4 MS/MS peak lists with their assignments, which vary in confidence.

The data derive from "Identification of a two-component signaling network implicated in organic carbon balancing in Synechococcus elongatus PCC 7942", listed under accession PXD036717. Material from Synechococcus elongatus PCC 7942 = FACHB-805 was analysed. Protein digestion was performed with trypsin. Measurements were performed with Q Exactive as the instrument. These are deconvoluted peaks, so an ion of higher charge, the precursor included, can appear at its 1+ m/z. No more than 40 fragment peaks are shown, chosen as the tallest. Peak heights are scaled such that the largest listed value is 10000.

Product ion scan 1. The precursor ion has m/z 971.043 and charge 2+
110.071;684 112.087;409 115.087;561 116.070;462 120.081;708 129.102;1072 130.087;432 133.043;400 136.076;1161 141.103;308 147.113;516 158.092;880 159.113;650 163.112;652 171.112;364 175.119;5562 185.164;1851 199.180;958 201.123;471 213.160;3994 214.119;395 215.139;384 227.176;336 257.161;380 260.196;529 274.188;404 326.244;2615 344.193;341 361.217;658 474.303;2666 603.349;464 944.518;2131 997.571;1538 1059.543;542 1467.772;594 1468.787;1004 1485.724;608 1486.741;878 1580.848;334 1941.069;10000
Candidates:
* VLLITADRDQNVELSVR 0.99
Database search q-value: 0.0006; Order taken from the database: V1-L2, I4-R8, Q10-V12
Identified fragments:
1941.069	prec
175.119	y1
213.160	b2
474.303	y4
326.244	b3
944.518	y8
185.164	a2
997.571	b9
1468.787	b13 13C
199.180	int LL-CO
158.092	y1-NH3
361.217	y3
1485.724	y13-NH3
1467.772	b13
1059.543	y9
201.123	int LS
603.349	y5
112.087	imm. R-NH3
274.188	y2
214.119	int NV
215.139	int IT
257.161	y2-NH3
344.193	y3-NH3
227.176	int LL
1580.848	b14

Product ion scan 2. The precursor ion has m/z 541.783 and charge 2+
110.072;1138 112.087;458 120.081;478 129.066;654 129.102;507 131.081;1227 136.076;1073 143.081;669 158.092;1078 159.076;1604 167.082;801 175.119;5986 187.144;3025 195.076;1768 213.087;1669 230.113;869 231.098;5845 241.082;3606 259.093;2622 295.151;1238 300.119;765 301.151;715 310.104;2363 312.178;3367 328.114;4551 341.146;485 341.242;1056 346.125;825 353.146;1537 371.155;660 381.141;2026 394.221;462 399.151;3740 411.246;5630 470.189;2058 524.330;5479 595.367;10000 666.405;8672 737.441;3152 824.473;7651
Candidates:
* EESAAAIVHR 0.99
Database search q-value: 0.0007; Order taken from the database: none
Identified fragments:
595.367	y5
666.405	y6
824.473	y8
175.119	y1
231.098	a2
411.246	y3
524.330	y4
328.114	b3-H2O
399.151	b4-H2O
241.082	b2-H2O
312.178	y2
737.441	y7
259.093	b2
470.189	b5-H2O
159.076	int SA
295.151	y2-NH3
131.081	int SA-CO
110.072	imm. H
158.092	y1-NH3
230.113	int SAA
346.125	b3
301.151	int SAAA
143.081	int AA
394.221	y3-NH3
112.087	imm. R-NH3

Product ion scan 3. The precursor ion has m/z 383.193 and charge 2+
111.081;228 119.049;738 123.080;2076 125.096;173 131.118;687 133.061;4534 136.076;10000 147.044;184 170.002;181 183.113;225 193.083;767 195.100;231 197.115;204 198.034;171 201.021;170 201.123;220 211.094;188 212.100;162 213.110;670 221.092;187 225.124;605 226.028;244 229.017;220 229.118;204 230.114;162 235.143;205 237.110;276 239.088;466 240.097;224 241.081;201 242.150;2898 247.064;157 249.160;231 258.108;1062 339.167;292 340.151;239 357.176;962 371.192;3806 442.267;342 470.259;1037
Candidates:
* IQEVYGG 0.80
Identified fragments:
136.076	imm. Y
133.061	y2
371.192	b3
242.150	b2
258.108	int QE
470.259	b4
357.176	int QEV
225.124	b2-NH3
442.267	a4
339.167	int QEV-H2O
240.097	int QE-H2O
201.123	int EV-CO
229.118	int EV
221.092	int YG
230.114	int QE-CO

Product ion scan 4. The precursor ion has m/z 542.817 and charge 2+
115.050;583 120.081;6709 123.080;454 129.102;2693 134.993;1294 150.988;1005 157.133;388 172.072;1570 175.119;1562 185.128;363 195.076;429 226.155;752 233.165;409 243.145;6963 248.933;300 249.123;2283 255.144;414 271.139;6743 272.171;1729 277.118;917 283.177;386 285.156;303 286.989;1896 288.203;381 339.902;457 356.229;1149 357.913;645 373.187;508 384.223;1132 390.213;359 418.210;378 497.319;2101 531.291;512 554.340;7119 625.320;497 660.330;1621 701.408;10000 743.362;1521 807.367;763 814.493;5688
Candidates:
* GGGVIFGPKPR 0.99
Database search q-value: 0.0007; Order taken from the database: P8-K9
Identified fragments:
701.408	y6
554.340	y5
243.145	a4
271.139	b4
120.081	imm. F
814.493	y7
497.319	y4
272.171	y2
172.072	b3
175.119	y1
356.229	a5
384.223	b5
226.155	int PK
115.050	b2
531.291	b6
255.144	y2-NH3
283.177	int GPK